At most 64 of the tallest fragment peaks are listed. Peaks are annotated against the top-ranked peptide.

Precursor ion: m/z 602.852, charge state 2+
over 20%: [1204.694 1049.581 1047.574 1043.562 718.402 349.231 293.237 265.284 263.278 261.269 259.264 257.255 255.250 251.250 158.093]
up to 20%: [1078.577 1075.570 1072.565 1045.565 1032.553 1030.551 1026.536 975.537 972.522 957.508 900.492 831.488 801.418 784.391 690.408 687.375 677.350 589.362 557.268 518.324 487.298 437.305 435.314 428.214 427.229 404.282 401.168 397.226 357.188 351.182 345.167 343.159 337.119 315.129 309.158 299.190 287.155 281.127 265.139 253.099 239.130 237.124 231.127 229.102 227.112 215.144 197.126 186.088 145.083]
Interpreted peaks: y4 at 487.298 | y6 at 687.375 | y7 at 801.418 | b1 at 404.282 | b2 at 518.324 | b3 at 589.362 | b4 at 718.402 | b5 at 831.488 | y1-NH3 at 158.093 | y3-NH3 at 357.188 | y7-NH3 at 784.391 | a4 at 690.408 | p at 1204.694
Match: (tmtpro)-VNAELQAR
P(correct): 90%
Chemical formula: C45[13C]7H90N14[15N]2O16 | Calculated mass: 1203.6896 Da | Explained intensity: 14% | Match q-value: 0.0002 | Neutral mass: 1203.689 Da

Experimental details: Organism(s): Cricetulus griseus. Peptides were generated by digestion with trypsin. MS instrument: timsTOF Pro.